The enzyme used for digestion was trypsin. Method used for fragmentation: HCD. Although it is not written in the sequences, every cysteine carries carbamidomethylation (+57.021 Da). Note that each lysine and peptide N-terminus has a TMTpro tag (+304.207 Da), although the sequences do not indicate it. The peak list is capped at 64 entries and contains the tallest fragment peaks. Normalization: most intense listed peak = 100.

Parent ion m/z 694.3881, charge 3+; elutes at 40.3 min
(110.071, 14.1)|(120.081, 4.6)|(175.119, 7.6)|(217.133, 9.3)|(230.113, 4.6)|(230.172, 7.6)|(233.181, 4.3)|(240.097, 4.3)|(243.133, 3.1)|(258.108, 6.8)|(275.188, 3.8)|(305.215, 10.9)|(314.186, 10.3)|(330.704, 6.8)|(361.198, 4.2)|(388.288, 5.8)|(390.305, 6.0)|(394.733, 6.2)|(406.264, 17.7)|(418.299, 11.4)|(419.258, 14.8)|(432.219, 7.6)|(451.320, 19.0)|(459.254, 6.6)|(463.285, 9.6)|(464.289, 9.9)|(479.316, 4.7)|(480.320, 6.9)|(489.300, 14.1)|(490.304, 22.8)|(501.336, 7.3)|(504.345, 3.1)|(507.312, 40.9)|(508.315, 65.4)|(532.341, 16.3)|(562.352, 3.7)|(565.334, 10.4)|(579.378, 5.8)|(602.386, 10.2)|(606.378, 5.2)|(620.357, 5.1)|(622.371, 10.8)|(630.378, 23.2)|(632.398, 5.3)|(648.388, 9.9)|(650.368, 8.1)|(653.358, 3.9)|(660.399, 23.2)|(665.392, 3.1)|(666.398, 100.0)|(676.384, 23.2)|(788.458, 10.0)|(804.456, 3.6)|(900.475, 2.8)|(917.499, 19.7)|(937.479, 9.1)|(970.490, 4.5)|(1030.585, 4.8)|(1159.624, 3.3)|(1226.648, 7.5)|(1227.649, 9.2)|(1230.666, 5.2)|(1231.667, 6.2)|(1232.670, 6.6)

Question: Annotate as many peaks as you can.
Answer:
451.320  y1 +K
579.378  y2 +Q
419.258  b1 +N
532.341  b2 +L
660.399  b3 +Q
788.458  b4 +Q
917.499  b5 +E
1030.585  b6 +L
1159.624  b7 +E
562.352  y2-17
804.456  y4-17
900.475  b5-17
504.345  a2
305.215  whole tag

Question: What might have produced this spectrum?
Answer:
- NLQQELETQNQK (confidence 0.99)

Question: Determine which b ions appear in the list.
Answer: b1, b2, b3, b4, b5, b6 and b7.

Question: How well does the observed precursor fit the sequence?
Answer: Expected m/z 694.3876; deviation +0.7 ppm.

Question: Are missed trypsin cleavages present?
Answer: No site was missed.